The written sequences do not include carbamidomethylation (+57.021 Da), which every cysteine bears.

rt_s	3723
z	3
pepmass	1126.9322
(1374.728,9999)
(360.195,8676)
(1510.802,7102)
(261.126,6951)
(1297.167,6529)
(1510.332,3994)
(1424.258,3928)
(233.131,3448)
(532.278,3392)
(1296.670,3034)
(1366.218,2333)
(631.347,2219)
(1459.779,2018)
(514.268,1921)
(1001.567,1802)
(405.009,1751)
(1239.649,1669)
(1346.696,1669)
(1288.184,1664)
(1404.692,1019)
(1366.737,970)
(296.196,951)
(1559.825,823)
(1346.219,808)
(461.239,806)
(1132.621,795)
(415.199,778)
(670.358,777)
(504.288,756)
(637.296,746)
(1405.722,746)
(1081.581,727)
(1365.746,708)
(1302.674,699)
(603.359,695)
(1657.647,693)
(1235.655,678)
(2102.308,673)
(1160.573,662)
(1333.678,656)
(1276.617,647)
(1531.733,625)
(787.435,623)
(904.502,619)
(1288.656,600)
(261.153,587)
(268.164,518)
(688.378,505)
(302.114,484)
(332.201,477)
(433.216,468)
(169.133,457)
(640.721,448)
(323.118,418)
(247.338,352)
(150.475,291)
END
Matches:
#1 M[+15.9949]LVTAVGVNSQTGIIFTLLGAGGEEEEKKDKK - 90%
PTMs: oxidation on M1
Precursor error: -0.1 ppm
Bonds covered: 12 of 31
From protein: Plasma membrane calcium-transporting ATPase 2 (ATP2B2, Q01814)
Position in protein: 271-302
Protein's organism: Homo sapiens
Precursor neutral mass: 3377.775 Da
Residues the ladder does not order: M1-L2, S10-T12, G13-L19, G20-A21, G22-E25, E26-K32
Ion assignments: 233.13 a2+, 261.13 b2+, 296.20 b3-CH4SO+, 332.20 a3+, 360.20 b3+, 461.24 b4+, 514.27 b5-H2O+, 532.28 b5+, 631.35 b6+, 670.36 b7-H2O+, 688.38 b7+, 787.44 b8+, 904.50 y7+, 1081.58 y20++, 1239.65 y23++, 1276.62 y11+, 1288.18 y24-NH3++, 1296.67 y24++, 1297.17 y24++ isotope, 1346.22 y25++, 1365.75 y26-H2O++, 1366.22 y26-NH3++, 1374.73 y26++, 1404.69 y13+, 1424.26 y27++, 1459.78 y28++, 1559.83 y30++

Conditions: The sample is from Homo sapiens. The digest was prepared with trypsin. The technique used to fragment the peptides was HCD.